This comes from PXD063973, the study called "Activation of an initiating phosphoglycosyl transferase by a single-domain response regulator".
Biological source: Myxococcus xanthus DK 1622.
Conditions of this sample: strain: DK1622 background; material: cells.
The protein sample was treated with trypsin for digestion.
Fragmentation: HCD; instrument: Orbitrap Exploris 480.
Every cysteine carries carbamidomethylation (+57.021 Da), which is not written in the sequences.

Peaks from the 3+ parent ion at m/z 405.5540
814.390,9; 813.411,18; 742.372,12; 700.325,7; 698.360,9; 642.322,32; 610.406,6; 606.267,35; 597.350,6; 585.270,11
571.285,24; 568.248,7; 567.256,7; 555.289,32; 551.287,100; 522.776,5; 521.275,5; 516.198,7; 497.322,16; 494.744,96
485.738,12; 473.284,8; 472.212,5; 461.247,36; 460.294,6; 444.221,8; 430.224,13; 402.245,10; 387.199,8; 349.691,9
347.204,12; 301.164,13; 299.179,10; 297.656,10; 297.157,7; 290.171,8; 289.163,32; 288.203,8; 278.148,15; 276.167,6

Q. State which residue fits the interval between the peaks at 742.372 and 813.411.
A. The residue mass of alanine (A) is 71.037, which matches the gap of 71.039.

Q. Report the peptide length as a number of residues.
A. Number of residues: 11.

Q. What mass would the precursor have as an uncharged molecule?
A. It comes to 1213.640 Da, via (m/z − 1.00728) × 3.

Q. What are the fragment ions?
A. 289.163 -> y3 +GGR; 402.245 -> y4 +L; 473.284 -> y5 +A; 430.224 -> y8^2+ +RDD; 494.744 -> y9^2+ +E; 551.287 -> y10^2+ +I; 742.372 -> b6; 813.411 -> b7 +A; 571.285 -> y6-17; 485.738 -> y9-18^2+

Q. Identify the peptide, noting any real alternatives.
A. LIERDDALGGR (confident)

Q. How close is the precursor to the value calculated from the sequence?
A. The m/z calculates to 405.5544, so the error is -1.1 ppm.

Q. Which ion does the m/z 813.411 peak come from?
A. m/z 813.411 is labelled b7, which refers to the first 7 residues (LIERDDA), charge 1+.

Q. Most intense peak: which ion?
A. The peak at m/z 551.287 belongs to y10^2+, i.e. the last 10 residues (IERDDALGGR), charge 2+.

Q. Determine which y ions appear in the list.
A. y3, y4, y5, y8, y9 and y10.